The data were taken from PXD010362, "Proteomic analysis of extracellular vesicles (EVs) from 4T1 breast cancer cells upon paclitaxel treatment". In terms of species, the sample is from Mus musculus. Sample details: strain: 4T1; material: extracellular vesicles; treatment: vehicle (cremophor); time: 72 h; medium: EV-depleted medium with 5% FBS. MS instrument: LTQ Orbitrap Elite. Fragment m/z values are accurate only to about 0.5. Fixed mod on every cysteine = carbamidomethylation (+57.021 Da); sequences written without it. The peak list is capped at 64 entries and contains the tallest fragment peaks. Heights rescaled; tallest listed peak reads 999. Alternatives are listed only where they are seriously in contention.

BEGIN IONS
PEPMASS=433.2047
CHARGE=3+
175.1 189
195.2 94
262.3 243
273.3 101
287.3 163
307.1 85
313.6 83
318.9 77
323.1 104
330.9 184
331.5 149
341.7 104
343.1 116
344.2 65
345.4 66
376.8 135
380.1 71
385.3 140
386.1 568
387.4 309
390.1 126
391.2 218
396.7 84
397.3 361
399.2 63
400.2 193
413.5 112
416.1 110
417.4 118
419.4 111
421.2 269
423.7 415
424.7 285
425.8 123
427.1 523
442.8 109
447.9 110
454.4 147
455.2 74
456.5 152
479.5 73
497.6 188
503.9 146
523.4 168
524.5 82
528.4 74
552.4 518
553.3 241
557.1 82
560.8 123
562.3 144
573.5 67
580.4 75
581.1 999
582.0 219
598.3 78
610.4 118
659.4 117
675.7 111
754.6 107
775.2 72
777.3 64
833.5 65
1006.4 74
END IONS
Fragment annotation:
175.1  y1 +R
386.1  y4 +GPG
523.4  y5 +H
262.3  y5++
610.4  y6 +S
454.4  y8++ +HC
1006.4  y9 +V
503.9  y9++
552.4  y10++ +P
581.1  y11++ +G
195.2  b2 +HG
391.2  b4 +PV
528.4  b5 +H
775.2  b7 +CS
562.3  b11++
447.9  b8-H2O++
427.1  parent-H2O+++
Proposed sequence: HGPVHCSHGPGR (prob. 99%)
Explained intensity: 41%
Bonds covered: 9 of 11
Protein's organism: Mus musculus
Precursor neutral mass: 1296.592 Da
Residues whose order the peaks leave open: G9-G11